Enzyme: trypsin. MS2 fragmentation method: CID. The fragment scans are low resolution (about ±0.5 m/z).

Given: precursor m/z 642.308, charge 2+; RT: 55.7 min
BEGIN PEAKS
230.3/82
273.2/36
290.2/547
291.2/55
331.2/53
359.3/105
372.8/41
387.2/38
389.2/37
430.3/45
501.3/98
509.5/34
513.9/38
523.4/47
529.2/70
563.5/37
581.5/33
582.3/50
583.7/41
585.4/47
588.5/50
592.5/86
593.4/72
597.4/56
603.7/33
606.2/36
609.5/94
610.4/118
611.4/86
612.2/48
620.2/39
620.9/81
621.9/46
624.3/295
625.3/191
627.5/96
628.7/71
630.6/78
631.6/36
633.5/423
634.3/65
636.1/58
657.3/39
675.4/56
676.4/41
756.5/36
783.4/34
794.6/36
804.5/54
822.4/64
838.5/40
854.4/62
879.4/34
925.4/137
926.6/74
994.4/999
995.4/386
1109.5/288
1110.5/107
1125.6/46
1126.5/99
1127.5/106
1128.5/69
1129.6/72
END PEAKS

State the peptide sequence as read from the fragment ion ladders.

The 2+ precursor ion, m/z 642.308, has neutral mass 1282.601 Da.

y ions: C-terminus first, starting mass water plus a proton (19.018):
y2 290.2: +271.2 = maybe D + R; order not shown
y? 783.4: +493.2 = a stretch of undetermined residues
y? 854.4: +71.0 = A
y? 925.4: +71.0 = A
The last y ion falls 358.2 short of MH+, which corresponds to E with the terminal +229.16

b-ion series, N-terminus onward, starting at 1.007 (a proton):
b1 359.3: +358.3 = E with the terminal +229.16
b2 430.3: +71.0 = A
b3 501.3: +71.0 = A
b4 588.5: +87.2 = S
b5 675.4: +86.9 = S
b6 822.4: +147.0 = F
b8 994.4: +172.0 = maybe A + T, or D + G; order not shown
b9 1109.5: +115.1 = D
From the last b ion up to MH+ less water: 156.1 = R

Sequence with mass gaps: [TMT6plex]-EAASSF[172.0]DR.

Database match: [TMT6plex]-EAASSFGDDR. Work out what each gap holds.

172.0: GD, 172.048 by calculation
The peptide's calculated mass is 1282.599 Da.

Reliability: almost certain, 99%
What each peak is: y2-NH3 273.2; y2 290.2; a1 331.2; b1 359.3; y3-H2O 387.2; b2 430.3; b3 501.3; b4 588.5; p-H2O 2+ 633.5; b5-H2O 657.3; b5 675.4; y7 783.4; b6-H2O 804.5; b6 822.4; y8 854.4; y9 925.4; y9 M+1 926.6; b8 994.4; b8 M+1 995.4; b9 1109.5; b9 M+1 1110.5